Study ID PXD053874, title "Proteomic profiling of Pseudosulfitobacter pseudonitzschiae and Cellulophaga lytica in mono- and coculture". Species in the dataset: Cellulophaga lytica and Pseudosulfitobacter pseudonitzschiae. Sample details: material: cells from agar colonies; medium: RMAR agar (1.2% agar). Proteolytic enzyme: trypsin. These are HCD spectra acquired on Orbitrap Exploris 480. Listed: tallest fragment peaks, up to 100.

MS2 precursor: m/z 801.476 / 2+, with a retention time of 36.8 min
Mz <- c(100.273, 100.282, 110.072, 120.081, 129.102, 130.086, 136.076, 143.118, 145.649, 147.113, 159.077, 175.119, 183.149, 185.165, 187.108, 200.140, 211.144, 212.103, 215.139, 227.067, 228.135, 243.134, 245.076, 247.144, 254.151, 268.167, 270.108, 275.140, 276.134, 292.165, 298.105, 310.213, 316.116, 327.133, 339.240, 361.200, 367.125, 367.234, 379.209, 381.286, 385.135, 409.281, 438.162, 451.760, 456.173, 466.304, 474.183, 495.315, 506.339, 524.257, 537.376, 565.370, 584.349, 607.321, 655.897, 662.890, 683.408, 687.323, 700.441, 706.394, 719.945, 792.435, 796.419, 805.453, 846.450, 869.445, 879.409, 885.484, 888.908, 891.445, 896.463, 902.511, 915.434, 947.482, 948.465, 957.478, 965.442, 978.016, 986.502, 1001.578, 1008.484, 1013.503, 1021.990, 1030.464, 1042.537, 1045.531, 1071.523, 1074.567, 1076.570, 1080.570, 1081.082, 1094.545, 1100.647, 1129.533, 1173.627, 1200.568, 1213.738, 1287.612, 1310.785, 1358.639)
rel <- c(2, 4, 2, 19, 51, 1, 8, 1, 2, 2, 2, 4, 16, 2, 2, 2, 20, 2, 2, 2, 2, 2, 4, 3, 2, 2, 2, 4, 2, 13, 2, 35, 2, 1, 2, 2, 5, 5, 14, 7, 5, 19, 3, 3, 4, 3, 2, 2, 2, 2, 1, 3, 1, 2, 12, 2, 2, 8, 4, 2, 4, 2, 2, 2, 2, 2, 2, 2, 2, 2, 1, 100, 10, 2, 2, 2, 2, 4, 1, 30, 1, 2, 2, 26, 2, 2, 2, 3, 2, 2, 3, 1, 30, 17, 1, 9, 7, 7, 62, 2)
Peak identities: 120.081 imm. F, 136.076 imm. Y, 175.119 y1+, 183.149 int. PI-CO, 211.144 int. PI, 275.140 b2-NH3+, 292.165 b2+, 310.213 int. PIV, 339.240 int. KPI, 361.200 y3-H2O+, 379.209 y3+, 409.281 int. PIVV, 451.760 y8++, 584.349 b5-NH3+, 607.321 y5+, 655.897 y12++, 683.408 b6-NH3+, 700.441 b6+, 706.394 y6+, 719.945 y13++, 805.453 y7+, 885.484 y8-NH3+, 902.511 y8+, 1001.578 y9+, 1100.647 y10+, 1213.738 y11+, 1310.785 y12+
Possible sequences:
1. YKPIVVPVVIDGFR | almost certain
Mods: none
Monoisotopic mass: 1600.9341 Da
Intensity explained: 60%
Bond coverage: 11 of 13
Protein's organism: Cellulophaga lytica
Order not shown by the fragments: I10-D11, G12-F13